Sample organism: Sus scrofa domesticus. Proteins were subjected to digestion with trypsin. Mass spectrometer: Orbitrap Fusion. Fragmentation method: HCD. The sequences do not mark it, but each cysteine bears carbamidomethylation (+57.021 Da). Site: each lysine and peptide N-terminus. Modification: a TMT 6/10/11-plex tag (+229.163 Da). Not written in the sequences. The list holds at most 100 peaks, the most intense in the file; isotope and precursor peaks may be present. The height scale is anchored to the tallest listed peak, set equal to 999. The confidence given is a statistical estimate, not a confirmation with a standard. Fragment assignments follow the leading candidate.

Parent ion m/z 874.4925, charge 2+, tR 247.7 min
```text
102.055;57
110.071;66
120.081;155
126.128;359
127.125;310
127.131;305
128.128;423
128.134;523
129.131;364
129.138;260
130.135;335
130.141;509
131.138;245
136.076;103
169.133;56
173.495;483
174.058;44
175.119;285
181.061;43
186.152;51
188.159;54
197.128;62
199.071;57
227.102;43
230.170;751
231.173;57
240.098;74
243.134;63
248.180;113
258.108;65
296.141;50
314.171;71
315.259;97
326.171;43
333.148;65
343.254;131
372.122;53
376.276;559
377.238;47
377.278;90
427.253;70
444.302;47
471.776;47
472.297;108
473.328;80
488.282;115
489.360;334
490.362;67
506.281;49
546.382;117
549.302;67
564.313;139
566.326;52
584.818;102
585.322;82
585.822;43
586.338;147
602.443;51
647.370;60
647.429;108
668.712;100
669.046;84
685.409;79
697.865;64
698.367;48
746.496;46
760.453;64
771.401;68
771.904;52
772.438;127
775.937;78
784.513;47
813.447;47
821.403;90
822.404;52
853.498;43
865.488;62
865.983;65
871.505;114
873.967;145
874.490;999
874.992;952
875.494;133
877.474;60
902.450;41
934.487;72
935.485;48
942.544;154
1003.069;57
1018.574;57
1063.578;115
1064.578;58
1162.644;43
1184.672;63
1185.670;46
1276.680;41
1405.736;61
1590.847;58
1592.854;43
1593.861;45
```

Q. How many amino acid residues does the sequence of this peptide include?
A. A total of 13 residues.

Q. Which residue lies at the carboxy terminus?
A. R (arginine).

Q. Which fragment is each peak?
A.
y(1) +R 175.119
y(4) +FLE 564.313
y(7) +ALE 877.474
y(9) +SV 1063.578
y(10) +V 1162.644
y(11) +N 1276.680
y(12) +E 1405.736
b(1) +L 343.254
b(2) +E 472.297
b(3) +N 586.338
b(4) +V 685.409
b(5) +S 772.438
b(6) +V 871.505
b(7) +A 942.544
b(9) +LE 1184.672
b(6)-H2O 853.498
a(1) 315.259
a(2) 444.302
p-H2O++ 865.488
p++ 874.490
internal ALE 314.171
imm(E) 102.055
imm(F) 120.081
whole tag 230.170
reporter ion 126.128
reporter ion 127.125
reporter ion 127.131
reporter ion 128.128
reporter ion 128.134
reporter ion 129.131
reporter ion 129.138
reporter ion 130.135
reporter ion 130.141
reporter ion 131.138
whole tag isotope 231.173
p-H2O++ isotope 865.983
p++ isotope 874.992
p++ 2nd isotope 875.494
y(9) isotope 1064.578
b(9) isotope 1185.670

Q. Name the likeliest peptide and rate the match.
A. LENVSVALEFLER [99%]
Likely interfering peptide: QFAAIHAEAPEFMEM(ox)SVEQEILVTGIK (4+), giving y(1) 376.276, y(2) 489.360, y(3) 546.382, b(4) 647.370, y(4) 647.429, y(5) 746.496, b(5) 760.453